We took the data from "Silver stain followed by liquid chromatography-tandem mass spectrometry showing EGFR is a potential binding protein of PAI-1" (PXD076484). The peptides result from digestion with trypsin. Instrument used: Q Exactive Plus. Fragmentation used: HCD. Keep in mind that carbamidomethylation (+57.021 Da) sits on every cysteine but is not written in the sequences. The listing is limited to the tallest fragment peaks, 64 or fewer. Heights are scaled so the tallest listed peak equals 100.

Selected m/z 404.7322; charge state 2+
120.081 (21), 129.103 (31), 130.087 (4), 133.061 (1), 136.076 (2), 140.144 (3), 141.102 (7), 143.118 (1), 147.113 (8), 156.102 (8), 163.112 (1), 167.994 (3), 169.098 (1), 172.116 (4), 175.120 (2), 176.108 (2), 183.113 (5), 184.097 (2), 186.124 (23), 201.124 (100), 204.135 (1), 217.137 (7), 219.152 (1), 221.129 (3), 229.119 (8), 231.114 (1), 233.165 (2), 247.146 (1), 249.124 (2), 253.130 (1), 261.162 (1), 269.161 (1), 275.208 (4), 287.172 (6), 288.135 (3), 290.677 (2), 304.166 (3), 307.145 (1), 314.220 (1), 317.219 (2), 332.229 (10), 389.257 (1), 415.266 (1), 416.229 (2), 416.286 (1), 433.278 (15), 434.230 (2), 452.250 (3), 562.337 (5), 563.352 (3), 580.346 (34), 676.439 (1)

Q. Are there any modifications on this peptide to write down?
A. No modification to report.

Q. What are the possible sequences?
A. DIFTGKK
How sure: high, 99%

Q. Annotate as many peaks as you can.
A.
ion	m/z
imm. F	120.081
y1-H2O	129.103
y1-NH3	130.087
y1	147.113
internal-GK	186.124
a2	201.124
internal-FT-CO	221.129
b2	229.119
internal-FT-H2O	231.114
internal-IF-CO	233.165
internal-FT	249.124
internal-IF	261.162
internal-TGK-H2O	269.161
y2	275.208
internal-TGK	287.172
y5++	290.677
y3-H2O	314.220
y3	332.229
y4-H2O	415.266
y4	433.278
y5-H2O	562.337
y5	580.346

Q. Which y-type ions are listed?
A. y1, y2, y3, y4 and y5.

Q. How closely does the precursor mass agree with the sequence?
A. Referenced to the computed m/z of 404.7318, the error is +1.0 ppm.